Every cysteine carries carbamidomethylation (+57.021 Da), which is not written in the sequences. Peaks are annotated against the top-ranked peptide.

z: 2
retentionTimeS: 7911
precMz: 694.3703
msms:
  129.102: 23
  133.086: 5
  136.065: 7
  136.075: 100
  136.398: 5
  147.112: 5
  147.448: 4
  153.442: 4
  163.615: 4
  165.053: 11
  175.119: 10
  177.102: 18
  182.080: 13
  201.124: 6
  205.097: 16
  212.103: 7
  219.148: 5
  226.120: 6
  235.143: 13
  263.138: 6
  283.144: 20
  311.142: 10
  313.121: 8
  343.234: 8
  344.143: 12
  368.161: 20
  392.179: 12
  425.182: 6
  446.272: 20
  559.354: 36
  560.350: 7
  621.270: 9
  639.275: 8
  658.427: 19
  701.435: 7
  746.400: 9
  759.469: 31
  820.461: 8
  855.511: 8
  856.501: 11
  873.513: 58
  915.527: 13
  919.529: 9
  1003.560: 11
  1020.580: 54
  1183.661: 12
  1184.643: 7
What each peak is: 175.119 [y1+ +R]; 446.272 [y4+ +SLA]; 559.354 [y5+ +L]; 658.427 [y6+ +V]; 759.469 [y7+ +T]; 873.513 [y8+ +N]; 1020.580 [y9+ +F]; 1183.661 [y10+ +Y]; 205.097 [b2+ +GF]; 368.161 [b3+ +Y]; 855.511 [y8-H2O+]; 856.501 [y8-NH3+]; 1003.560 [y9-NH3+]; 177.102 [a2+]; 201.124 [internal TV]; 283.144 [internal FY-CO]; 311.142 [internal FY]; 425.182 [internal YFN]; 136.075 [immonium Y]
Proposed peptide: GFYFNTVLSLAR
Confidence: high, 99%
Molecular formula: C66H98N16O17
Precursor error: -2.5 ppm
Backbone bonds with an ion: 8 of 11
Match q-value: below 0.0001
Protein match: Phosphatidylinositol 4-kinase alpha (PI4KA, P42356)
Order not fixed by the main ion series: G1-F2, S9-A11

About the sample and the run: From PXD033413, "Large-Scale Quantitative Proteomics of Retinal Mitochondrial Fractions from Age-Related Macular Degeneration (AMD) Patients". Sample organism: Homo sapiens. Experimental condition: material: retinal pigment epithelium, organelle-enriched fraction; clinical group: early AMD (Minnesota Grading System stage 2). The enzyme used for digestion was trypsin. Spectra were acquired on Orbitrap Fusion Lumos.